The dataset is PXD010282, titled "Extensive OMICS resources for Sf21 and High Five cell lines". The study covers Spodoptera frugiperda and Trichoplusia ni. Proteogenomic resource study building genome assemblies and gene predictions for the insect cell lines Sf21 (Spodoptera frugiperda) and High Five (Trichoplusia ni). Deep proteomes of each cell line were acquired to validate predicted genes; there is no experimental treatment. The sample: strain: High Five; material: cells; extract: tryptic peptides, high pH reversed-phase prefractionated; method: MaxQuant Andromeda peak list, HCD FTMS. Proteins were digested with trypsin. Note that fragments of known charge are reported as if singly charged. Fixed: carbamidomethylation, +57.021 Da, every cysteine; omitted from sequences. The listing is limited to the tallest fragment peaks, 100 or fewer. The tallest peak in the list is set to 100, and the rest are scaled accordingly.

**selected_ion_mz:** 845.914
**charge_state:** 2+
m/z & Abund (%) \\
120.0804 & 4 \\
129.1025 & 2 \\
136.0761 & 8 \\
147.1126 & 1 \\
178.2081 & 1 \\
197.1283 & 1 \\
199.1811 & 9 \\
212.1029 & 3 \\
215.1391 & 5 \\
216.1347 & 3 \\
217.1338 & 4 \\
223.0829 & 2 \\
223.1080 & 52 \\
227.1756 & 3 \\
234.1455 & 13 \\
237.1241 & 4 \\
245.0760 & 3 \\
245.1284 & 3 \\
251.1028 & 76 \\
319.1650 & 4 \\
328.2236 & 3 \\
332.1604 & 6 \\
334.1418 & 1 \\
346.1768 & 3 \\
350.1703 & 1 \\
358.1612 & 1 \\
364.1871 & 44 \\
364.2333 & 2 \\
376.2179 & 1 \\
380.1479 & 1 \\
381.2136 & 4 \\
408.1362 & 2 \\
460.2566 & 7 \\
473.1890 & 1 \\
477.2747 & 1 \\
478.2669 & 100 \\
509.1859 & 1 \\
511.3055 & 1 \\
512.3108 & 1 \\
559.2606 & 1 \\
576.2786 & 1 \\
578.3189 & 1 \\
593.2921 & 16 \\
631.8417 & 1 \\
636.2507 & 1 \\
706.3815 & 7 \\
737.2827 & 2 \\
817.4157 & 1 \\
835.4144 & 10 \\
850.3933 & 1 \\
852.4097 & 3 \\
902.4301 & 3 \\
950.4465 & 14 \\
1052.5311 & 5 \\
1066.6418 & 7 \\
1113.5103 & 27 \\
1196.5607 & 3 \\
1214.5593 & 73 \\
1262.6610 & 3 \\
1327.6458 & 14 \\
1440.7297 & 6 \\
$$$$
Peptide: SYLITYDELDPFSK (0.99)
Modifications: none
Chemical formula: C79H115N15O26
Intensity explained: 91%
Bonds covered: 12 of 13
Neutral mass: 1689.813 Da
Stretches of unproven order: S1-Y2
Matched peaks: 120.0804: imm(F), 129.1025: y(1)-H2O+, 136.0761: imm(Y), 147.1126: y(1)+, 197.1283: int IT-H2O, 199.1811: int LI-CO, 215.1391: int IT, 216.1347: y(2)-H2O+, 217.1338: int PF-CO, 223.1080: a(2)+, 227.1756: int LI, 234.1455: y(2)+, 245.0760: int DE, 245.1284: int PF, 251.1028: b(2)+, 328.2236: int LIT, 332.1604: int PFS, 346.1768: b(3)-H2O+, 358.1612: int DEL, 364.1871: b(3)+, 380.1479: int TYD, 381.2136: y(3)+, 460.2566: y(4)-H2O+, 473.1890: int DELD, 477.2747: b(4)+, 478.2669: y(4)+, 509.1859: int TYDE, 578.3189: b(5)+, 593.2921: y(5)+, 706.3815: y(6)+, 817.4157: y(7)-H2O+, 835.4144: y(7)+, 950.4465: y(8)+, 1113.5103: y(9)+, 1214.5593: y(10)+, 1327.6458: y(11)+, 1440.7297: y(12)+